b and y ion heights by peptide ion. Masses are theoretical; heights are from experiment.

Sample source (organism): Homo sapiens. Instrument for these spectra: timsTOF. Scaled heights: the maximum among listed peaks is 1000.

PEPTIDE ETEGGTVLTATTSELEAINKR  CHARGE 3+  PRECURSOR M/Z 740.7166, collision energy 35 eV
303.214  306 y2+
360.140  262 b3+
365.714  381 y6++
417.162  303 b4+
417.257  190 y3+
474.183  310 b5+
530.293  337 y9++
530.341  190 y4+
575.231  306 b6+
580.817  289 y10++
601.378  432 y5+
631.341  146 y11++
666.859  697 y12++
674.299  231 b7+
717.383  769 y13++
730.421  456 y6+
773.925  881 y14++
823.460  299 y15++
843.505  82 y7+
873.983  299 y16++
888.431  177 b9+
902.494  415 y17++
931.005  1000 y18++
959.468  211 b10+
972.547  218 y8+
995.526  388 y19++
1046.050  156 y20++
1059.579  292 y9+
1160.627  173 y10+
1261.675  197 y11+
1332.712  126 y12+

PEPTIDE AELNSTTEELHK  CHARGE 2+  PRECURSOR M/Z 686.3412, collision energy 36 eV
201.087  457 b2+
284.172  335 y2+
428.214  431 b4+
515.246  310 b5+
526.298  264 y4+
616.294  315 b6+
655.341  310 y5+
756.389  1000 y6+
857.436  472 y7+
944.468  325 y8+
1058.511  254 y9+
1171.595  234 y10+

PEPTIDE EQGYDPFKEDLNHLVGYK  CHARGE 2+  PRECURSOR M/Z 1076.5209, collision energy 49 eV
258.108  674 b2+
466.266  910 y4+
579.350  1000 y5+
830.452  449 y7+
943.536  573 y8+
1559.822  214 y13+

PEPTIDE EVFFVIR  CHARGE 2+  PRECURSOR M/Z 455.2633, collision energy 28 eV
288.203  676 y2+
387.271  1000 y3+
534.340  595 y4+
681.408  459 y5+
780.477  567 y6+